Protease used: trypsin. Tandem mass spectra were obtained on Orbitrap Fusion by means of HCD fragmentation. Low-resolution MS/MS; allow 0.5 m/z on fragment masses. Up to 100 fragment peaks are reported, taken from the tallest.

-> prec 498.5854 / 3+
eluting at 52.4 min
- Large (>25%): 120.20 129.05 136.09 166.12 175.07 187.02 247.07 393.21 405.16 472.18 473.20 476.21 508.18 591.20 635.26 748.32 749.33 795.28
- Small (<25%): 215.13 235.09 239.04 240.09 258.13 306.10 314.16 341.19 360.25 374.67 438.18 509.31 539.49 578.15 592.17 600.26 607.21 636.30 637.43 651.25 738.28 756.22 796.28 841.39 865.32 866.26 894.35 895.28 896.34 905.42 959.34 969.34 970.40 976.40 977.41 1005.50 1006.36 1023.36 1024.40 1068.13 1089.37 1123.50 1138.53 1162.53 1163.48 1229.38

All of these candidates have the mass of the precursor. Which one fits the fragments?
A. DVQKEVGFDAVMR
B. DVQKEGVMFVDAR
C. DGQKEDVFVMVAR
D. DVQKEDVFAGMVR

Choice A, DVQKEVGFDAVMR. Ion types: b and y; matched: 15 for A, 8 for B, 5 for C and 7 for D.

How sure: 0.99
Interpreted peaks: 175.07 y1 +R, 306.10 y2 +M, 405.16 y3 +V, 476.21 y4 +A, 239.04 y4^2, 591.20 y5 +D, 738.28 y6 +F, 795.28 y7 +G, 894.35 y8 +V, 1023.36 y9 +E, 215.13 b2 +DV, 600.26 b5 +QKE, 756.22 b7 +VG, 1089.37 b10 +FDA, 1005.50 y9-18, 341.19 b6-18^2, 651.25 b12-18^2, 187.02 a2, 120.20 imm. F, 592.17 y5 iso1, 796.28 y7 iso1, 895.28 y8 iso1, 1024.40 y9 iso1